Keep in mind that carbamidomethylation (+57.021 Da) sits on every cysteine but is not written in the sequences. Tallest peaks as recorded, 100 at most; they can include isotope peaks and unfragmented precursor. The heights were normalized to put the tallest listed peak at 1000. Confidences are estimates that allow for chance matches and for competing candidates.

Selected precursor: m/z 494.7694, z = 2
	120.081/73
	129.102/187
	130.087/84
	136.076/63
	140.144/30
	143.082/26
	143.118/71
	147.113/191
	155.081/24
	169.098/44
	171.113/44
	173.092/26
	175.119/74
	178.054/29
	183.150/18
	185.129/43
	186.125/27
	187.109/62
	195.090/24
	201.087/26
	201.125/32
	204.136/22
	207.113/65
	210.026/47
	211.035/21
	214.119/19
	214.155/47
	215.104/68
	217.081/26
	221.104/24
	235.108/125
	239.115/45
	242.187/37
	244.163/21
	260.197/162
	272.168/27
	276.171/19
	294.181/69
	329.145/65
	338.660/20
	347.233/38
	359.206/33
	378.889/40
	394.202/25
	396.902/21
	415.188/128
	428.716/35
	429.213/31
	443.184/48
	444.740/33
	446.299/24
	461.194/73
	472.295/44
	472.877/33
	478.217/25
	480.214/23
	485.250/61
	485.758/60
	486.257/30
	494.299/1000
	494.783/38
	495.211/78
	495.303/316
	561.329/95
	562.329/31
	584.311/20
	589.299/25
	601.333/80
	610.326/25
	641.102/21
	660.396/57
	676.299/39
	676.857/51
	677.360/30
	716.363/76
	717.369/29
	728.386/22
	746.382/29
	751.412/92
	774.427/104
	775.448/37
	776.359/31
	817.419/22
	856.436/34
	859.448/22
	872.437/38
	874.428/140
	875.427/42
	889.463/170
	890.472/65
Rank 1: VDNVDVTVK
Conf.: 0.99
Formula: C42H73N11O16
Calculated monoisotopic mass: 987.5237 Da
Share of listed intensity explained: 24%
Backbone bonds with an ion: 7 of 8
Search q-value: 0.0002
Residues whose order the peaks leave open: T7-V8
What each peak is: 129.102: y1-H2O | 130.087: y1-NH3 | 147.113: y1 | 187.109: a2 | 215.104: b2 | 329.145: b3 | 347.233: y3 | 446.299: y4 | 485.758: precursor-H2O 2+ | 486.257: precursor-H2O 2+ 13C | 561.329: y5 | 562.329: y5 13C | 660.396: y6 | 774.427: y7 | 872.437: y8-NH3 | 889.463: y8 | 890.472: y8 13C

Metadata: The peptides come from proteins digested with trypsin. Note that the data were acquired on LTQ Orbitrap Elite with HCD fragmentation.